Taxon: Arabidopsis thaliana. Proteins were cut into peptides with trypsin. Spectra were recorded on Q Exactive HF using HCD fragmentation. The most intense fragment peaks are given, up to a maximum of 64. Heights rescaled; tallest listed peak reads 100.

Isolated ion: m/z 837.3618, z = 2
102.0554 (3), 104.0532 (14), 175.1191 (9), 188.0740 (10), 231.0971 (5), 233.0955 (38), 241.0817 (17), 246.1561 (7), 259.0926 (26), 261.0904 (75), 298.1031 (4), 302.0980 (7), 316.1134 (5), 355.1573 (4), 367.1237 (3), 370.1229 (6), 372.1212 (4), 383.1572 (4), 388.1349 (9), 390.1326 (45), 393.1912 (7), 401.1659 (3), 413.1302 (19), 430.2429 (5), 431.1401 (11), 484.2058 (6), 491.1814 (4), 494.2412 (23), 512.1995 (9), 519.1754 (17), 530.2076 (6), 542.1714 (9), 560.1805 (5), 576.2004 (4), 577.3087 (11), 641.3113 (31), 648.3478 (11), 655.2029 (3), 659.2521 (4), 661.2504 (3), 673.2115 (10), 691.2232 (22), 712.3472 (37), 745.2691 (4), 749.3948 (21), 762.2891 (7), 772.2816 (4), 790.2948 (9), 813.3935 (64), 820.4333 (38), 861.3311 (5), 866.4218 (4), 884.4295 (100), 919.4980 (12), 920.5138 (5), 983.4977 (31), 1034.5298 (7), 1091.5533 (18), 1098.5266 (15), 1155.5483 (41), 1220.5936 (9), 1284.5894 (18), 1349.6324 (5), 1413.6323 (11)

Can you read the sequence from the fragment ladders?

The precursor, m/z 837.3618 with charge state 2+, has neutral mass 1672.709 Da.

The y series is read from the C-terminus and starts from water plus a proton (19.018):
y1 175.1191: +156.1013 = R
y2 246.1561: +71.0370 = A
y3 393.1912: +147.0351 = M(+15.99)
y4 494.2412: +101.0500 = T
y5 641.3113: +147.0701 = F
y6 712.3472: +71.0359 = A
y7 813.3935: +101.0463 = T
y8 884.4295: +71.0360 = A
y9 983.4977: +99.0682 = V
y10 1098.5266: +115.0289 = D
y11 1155.5483: +57.0217 = G
y12 1284.5894: +129.0411 = E
y13 1413.6323: +129.0429 = E
What is left from the last y ion to MH+: 260.08 = possibly E + M (order not shown)

b ladder, read from the N-terminal end, beginning with a proton (1.007):
b2 261.0904: +260.0831 = possibly E + M (order not shown)
b3 390.1326: +129.0422 = E
b4 519.1754: +129.0428 = E
b5 576.2004: +57.0250 = G
b6 691.2232: +115.0228 = D
b7 790.2948: +99.0716 = V
b8 861.3311: +71.0363 = A

Sequence with mass gaps: {260.0831}EEGDVATAFTM(ox)AR.

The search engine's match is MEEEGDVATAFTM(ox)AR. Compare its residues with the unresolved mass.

260.0831: ME, 260.083 by calculation
The peptide's calculated mass is 1672.707 Da.

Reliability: 99%
Peak labels: y8 884.4295, b2 261.0904, y7 813.3935, b3 390.1326, y11 1155.5483, y8-CH4SO 820.4333, a2 233.0955, y6 712.3472, y5 641.3113, y9 983.4977, internal-EE 259.0926, y4 494.2412, b6 691.2232, y7-CH4SO 749.3948, y12 1284.5894, y11-CH4SO 1091.5533, b4 519.1754, internal-EE-H2O 241.0817, y10 1098.5266, imm M 104.0532, y9-CH4SO 919.4980, y5-CH4SO 577.3087, internal-EEGD 431.1401, y6-CH4SO 648.3478, y13 1413.6323, b6-H2O 673.2115, b7 790.2948, internal-EEE 388.1349, y12-CH4SO 1220.5936, y1 175.1191, y10-CH4SO 1034.5298, y3 393.1912, internal-EGD 302.0980, y2 246.1561, internal-EEE-H2O 370.1229, y13-CH4SO 1349.6324, internal-EEG 316.1134, b8 861.3311, y4-CH4SO 430.2429, internal-EE-CO 231.0971, b3-H2O 372.1212, y8-H2O 866.4218, b7-H2O 772.2816, b5 576.2004, a4 491.1814, internal-EEG-H2O 298.1031, internal-EGDV 401.1659, imm E 102.0554